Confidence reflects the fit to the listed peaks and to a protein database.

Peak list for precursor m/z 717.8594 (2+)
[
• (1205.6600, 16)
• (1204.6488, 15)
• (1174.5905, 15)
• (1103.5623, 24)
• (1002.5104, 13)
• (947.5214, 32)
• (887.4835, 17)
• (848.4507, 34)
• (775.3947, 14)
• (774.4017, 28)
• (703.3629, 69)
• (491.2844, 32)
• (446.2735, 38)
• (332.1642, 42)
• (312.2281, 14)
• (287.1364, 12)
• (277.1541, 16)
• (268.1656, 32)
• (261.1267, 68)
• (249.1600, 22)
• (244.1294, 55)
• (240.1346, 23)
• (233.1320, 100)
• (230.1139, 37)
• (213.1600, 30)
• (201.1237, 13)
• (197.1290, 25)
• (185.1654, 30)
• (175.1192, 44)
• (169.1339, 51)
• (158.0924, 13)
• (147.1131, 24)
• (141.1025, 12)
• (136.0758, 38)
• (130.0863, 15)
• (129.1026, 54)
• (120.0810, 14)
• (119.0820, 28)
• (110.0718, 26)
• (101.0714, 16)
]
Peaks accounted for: y1 (147.1131), y5 (491.2844), y7 (703.3629), y8 (774.4017), y9 (887.4835), y10 (1002.5104), y11 (1103.5623), y12 (1174.5905), b2 (261.1267), b3 (332.1642), y1-H2O (129.1026), y1-NH3 (130.0863), b2-CH4SO (197.1290), b3-CH4SO (268.1656), a2 (233.1320)
Top candidate: M(+15.99)LATDLAPDSGTVK - 99%
Modifications: oxidation on M1
Monoisotopic mass: 1433.7072 Da
Mass error: -2.1 ppm
Intensity explained: 47%
Bonds covered: 8 of 13
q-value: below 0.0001
Protein's organism: Bordetella bronchiseptica
Order taken from the database: M1-L2, P8-D9, S10-V13
Likely co-fragmented peptide: TQGTVVSVTDGITR [z=2] - y1 (175.1192), b2 (230.1139), b3 (287.1364), y4 (446.2735), y8 (848.4507), y9 (947.5214), y12 (1204.6488)

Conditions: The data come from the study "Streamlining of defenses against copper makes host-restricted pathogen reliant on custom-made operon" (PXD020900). The sample derives from Bordetella bronchiseptica. The study examines how Bordetella species cope with copper excess. Bacteria grown in Stainer-Scholte medium with or without 2 mM CuSO4 were analysed by shotgun proteomics of soluble and insoluble fractions to find copper-induced proteins. Sample conditions: material: cells; medium: Stainer-Scholte medium. The proteins were cleaved with trypsin. Analysis was carried out on Q Exactive.